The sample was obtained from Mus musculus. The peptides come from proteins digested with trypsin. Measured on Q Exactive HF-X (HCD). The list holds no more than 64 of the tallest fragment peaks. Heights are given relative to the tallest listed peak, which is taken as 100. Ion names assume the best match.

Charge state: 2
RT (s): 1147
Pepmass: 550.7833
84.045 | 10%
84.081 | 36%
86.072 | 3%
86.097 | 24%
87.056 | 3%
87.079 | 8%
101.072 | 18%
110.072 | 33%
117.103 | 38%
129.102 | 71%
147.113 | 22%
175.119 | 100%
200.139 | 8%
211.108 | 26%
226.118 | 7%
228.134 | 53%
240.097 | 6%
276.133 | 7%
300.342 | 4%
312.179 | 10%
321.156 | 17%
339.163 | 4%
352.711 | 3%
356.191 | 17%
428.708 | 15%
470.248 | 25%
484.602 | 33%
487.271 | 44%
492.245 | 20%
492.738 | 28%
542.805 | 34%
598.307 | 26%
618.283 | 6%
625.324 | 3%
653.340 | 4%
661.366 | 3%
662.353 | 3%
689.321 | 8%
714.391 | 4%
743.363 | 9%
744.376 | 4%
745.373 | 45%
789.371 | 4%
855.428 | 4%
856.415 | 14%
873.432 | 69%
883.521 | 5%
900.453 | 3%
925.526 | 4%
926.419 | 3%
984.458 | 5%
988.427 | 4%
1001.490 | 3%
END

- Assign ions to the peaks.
  175.119 y(1), 312.179 y(2), 470.248 y(4), 598.307 y(5), 745.373 y(6), 873.432 y(7), 1001.490 y(8), 228.134 b(2), 356.191 b(3), 855.428 y(7)-H2O, 856.415 y(7)-NH3, 428.708 y(7)-NH3++, 984.458 y(8)-NH3, 492.245 y(8)-H2O++, 492.738 y(8)-NH3++, 211.108 b(2)-NH3, 339.163 b(3)-NH3, 200.139 a(2), 276.133 int(QF), 84.045 immonium Q-NH3, 101.072 immonium Q, 110.072 immonium H

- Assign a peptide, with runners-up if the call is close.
  VQQFQGTHR [99%]